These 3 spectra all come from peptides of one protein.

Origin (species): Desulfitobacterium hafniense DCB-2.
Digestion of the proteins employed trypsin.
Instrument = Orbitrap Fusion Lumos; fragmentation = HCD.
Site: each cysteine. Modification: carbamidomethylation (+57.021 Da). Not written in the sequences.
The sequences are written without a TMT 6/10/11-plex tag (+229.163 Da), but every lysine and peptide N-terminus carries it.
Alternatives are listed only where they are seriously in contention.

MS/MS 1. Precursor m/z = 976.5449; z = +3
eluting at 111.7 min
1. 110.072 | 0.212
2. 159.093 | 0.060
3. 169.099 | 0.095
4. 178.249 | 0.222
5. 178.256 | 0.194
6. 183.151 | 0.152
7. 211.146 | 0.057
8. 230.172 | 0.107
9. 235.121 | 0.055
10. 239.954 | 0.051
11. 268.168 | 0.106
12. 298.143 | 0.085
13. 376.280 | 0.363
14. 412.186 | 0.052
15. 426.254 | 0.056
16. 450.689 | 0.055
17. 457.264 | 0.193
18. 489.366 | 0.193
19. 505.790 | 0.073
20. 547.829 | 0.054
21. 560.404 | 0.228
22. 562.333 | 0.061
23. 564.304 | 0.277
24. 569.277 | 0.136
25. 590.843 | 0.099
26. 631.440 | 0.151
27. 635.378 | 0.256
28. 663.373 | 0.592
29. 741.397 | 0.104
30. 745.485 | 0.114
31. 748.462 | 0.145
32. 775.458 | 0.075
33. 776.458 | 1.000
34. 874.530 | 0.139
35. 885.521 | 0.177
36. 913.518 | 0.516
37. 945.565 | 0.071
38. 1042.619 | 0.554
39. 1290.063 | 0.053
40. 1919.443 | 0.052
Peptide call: GYNVLHPIGWDSFGLPAENAAIK
Estimated probability: 99%
Other possibilities: none found
Peak identities:
1. 110.072 | 0.212 immonium H
2. 159.093 | 0.060 immonium W
3. 169.099 | 0.095 PA internal
4. 178.249 | 0.222 unassigned
5. 178.256 | 0.194 unassigned
6. 183.151 | 0.152 PI-CO internal
7. 211.146 | 0.057 PI internal
8. 230.172 | 0.107 intact tag
9. 235.121 | 0.055 HP internal
10. 239.954 | 0.051 unassigned
11. 268.168 | 0.106 PIG internal
12. 298.143 | 0.085 PAE internal
13. 376.280 | 0.363 y1
14. 412.186 | 0.052 PAEN internal
15. 426.254 | 0.056 unassigned
16. 450.689 | 0.055 unassigned
17. 457.264 | 0.193 b6^2
18. 489.366 | 0.193 y2
19. 505.790 | 0.073 b7^2
20. 547.829 | 0.054 unassigned
21. 560.404 | 0.228 y3
22. 562.333 | 0.061 b8^2
23. 564.304 | 0.277 b3
24. 569.277 | 0.136 PIGWD internal
25. 590.843 | 0.099 b9^2
26. 631.440 | 0.151 y4
27. 635.378 | 0.256 a4
28. 663.373 | 0.592 b4
29. 741.397 | 0.104 b11^2
30. 745.485 | 0.114 y5
31. 748.462 | 0.145 a5
32. 775.458 | 0.075 unassigned
33. 776.458 | 1.000 b5
34. 874.530 | 0.139 y6
35. 885.521 | 0.177 a6
36. 913.518 | 0.516 b6
37. 945.565 | 0.071 y7
38. 1042.619 | 0.554 y8
39. 1290.063 | 0.053 unassigned
40. 1919.443 | 0.052 unassigned

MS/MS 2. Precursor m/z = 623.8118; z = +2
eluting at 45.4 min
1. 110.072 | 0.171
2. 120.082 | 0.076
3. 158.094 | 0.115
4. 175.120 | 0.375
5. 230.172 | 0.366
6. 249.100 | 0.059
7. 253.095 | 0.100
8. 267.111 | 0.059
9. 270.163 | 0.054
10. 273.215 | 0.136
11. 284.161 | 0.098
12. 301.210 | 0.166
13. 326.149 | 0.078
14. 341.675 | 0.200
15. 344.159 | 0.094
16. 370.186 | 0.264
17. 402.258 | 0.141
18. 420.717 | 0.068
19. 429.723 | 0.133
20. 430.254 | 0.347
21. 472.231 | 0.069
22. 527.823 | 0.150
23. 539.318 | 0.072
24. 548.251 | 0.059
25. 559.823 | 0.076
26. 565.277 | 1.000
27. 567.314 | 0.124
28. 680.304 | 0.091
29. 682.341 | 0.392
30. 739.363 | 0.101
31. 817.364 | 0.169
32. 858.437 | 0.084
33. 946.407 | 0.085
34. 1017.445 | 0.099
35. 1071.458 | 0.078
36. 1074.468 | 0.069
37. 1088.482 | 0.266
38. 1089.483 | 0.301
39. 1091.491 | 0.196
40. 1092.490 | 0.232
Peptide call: AEHDGFGER
Estimated probability: 99%
Other possibilities: none found
Peak identities:
1. 110.072 | 0.171 immonium H
2. 120.082 | 0.076 immonium F
3. 158.094 | 0.115 y1-NH3
4. 175.120 | 0.375 y1
5. 230.172 | 0.366 intact tag
6. 249.100 | 0.059 EH-H2O internal
7. 253.095 | 0.100 HD internal
8. 267.111 | 0.059 EH internal
9. 270.163 | 0.054 unassigned
10. 273.215 | 0.136 a1
11. 284.161 | 0.098 unassigned
12. 301.210 | 0.166 b1
13. 326.149 | 0.078 unassigned
14. 341.675 | 0.200 b4^2
15. 344.159 | 0.094 y3-NH3
16. 370.186 | 0.264 b5^2
17. 402.258 | 0.141 a2
18. 420.717 | 0.068 unassigned
19. 429.723 | 0.133 unassigned
20. 430.254 | 0.347 b2
21. 472.231 | 0.069 b7^2
22. 527.823 | 0.150 unassigned
23. 539.318 | 0.072 a3
24. 548.251 | 0.059 y5-NH3
25. 559.823 | 0.076 unassigned
26. 565.277 | 1.000 y5
27. 567.314 | 0.124 b3
28. 680.304 | 0.091 y6
29. 682.341 | 0.392 b4
30. 739.363 | 0.101 b5
31. 817.364 | 0.169 y7
32. 858.437 | 0.084 unassigned
33. 946.407 | 0.085 y8
34. 1017.445 | 0.099 unassigned
35. 1071.458 | 0.078 unassigned
36. 1074.468 | 0.069 unassigned
37. 1088.482 | 0.266 unassigned
38. 1089.483 | 0.301 unassigned
39. 1091.491 | 0.196 unassigned
40. 1092.490 | 0.232 unassigned

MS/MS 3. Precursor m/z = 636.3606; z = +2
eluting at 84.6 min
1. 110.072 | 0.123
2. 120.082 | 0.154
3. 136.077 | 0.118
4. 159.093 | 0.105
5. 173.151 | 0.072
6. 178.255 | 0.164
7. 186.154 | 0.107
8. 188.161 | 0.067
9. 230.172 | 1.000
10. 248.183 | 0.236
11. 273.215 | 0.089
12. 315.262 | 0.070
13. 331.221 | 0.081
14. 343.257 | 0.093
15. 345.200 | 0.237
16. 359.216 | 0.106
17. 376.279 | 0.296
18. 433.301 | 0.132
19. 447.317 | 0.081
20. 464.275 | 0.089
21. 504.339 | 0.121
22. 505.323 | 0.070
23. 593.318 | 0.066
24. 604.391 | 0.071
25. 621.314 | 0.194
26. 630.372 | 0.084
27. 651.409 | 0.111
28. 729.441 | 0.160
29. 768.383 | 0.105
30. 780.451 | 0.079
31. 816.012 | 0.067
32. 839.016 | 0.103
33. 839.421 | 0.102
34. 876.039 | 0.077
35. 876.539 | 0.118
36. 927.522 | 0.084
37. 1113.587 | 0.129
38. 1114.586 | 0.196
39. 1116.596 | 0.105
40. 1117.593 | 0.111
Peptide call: DFEFAGK
Estimated probability: 99%
Other possibilities: none found
Peak identities:
1. 110.072 | 0.123 unassigned
2. 120.082 | 0.154 immonium F
3. 136.077 | 0.118 unassigned
4. 159.093 | 0.105 unassigned
5. 173.151 | 0.072 unassigned
6. 178.255 | 0.164 unassigned
7. 186.154 | 0.107 unassigned
8. 188.161 | 0.067 unassigned
9. 230.172 | 1.000 intact tag
10. 248.183 | 0.236 unassigned
11. 273.215 | 0.089 unassigned
12. 315.262 | 0.070 unassigned
13. 331.221 | 0.081 unassigned
14. 343.257 | 0.093 unassigned
15. 345.200 | 0.237 b1
16. 359.216 | 0.106 unassigned
17. 376.279 | 0.296 y1
18. 433.301 | 0.132 y2
19. 447.317 | 0.081 unassigned
20. 464.275 | 0.089 a2
21. 504.339 | 0.121 y3
22. 505.323 | 0.070 unassigned
23. 593.318 | 0.066 a3
24. 604.391 | 0.071 unassigned
25. 621.314 | 0.194 b3
26. 630.372 | 0.084 unassigned
27. 651.409 | 0.111 y4
28. 729.441 | 0.160 unassigned
29. 768.383 | 0.105 b4
30. 780.451 | 0.079 y5
31. 816.012 | 0.067 unassigned
32. 839.016 | 0.103 unassigned
33. 839.421 | 0.102 b5
34. 876.039 | 0.077 unassigned
35. 876.539 | 0.118 unassigned
36. 927.522 | 0.084 y6
37. 1113.587 | 0.129 unassigned
38. 1114.586 | 0.196 unassigned
39. 1116.596 | 0.105 unassigned
40. 1117.593 | 0.111 unassigned

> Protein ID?
Leucine--tRNA ligase (leuS, B8FUR3).

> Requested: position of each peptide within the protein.
GYNVLHPIGWDSFGLPAENAAIK (70-92), DFEFAGK (348-354), AEHDGFGER (409-417).

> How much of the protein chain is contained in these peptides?
They account for 39 of the protein's 827 residues (5%).